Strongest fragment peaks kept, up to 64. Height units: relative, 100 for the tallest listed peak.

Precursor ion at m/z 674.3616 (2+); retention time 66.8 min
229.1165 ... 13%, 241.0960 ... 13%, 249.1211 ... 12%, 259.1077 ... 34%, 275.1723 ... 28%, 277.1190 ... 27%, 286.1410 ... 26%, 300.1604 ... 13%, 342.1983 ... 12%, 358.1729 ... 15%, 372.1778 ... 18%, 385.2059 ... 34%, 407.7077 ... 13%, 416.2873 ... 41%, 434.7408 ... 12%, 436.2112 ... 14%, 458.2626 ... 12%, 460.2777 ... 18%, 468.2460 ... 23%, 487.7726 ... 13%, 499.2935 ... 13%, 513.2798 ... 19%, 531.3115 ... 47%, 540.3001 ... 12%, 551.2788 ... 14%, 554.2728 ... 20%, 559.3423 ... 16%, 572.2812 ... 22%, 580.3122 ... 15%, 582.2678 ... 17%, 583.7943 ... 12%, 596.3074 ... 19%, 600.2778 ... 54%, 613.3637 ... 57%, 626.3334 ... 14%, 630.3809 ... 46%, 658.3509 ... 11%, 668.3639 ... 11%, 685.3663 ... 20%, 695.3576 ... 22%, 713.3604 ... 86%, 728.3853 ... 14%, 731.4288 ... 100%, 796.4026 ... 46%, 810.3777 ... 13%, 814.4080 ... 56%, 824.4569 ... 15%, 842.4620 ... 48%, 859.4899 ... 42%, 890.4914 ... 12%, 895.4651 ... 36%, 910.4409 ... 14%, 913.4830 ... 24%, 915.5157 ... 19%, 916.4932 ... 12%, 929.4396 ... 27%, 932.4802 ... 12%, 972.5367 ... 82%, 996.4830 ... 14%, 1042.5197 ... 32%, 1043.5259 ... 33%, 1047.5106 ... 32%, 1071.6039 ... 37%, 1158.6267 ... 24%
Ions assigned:
460.2777 → y4
559.3423 → y5 +V
915.5157 → y9
458.2626 → y9++
972.5367 → y10 +G
1071.6039 → y11 +V
1158.6267 → y12 +S
277.1190 → b2 +[Acetyl]-FS
728.3853 → y7-NH3
259.1077 → b2-H2O
358.1729 → b3-H2O
249.1211 → a2
Best candidate: [Acetyl]-FSVGGLADVAEIK (confidence 85%)
Molecular formula: C61H98N14O20
Explained intensity: 18%
Order taken from the database: G5-D8, A10-K13

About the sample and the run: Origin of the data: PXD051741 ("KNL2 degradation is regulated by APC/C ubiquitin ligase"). The sample comes from Arabidopsis thaliana. Experimental condition: extract: IgG bead affinity purification, in-gel tryptic digest. Protease used: trypsin. The data come from maXis.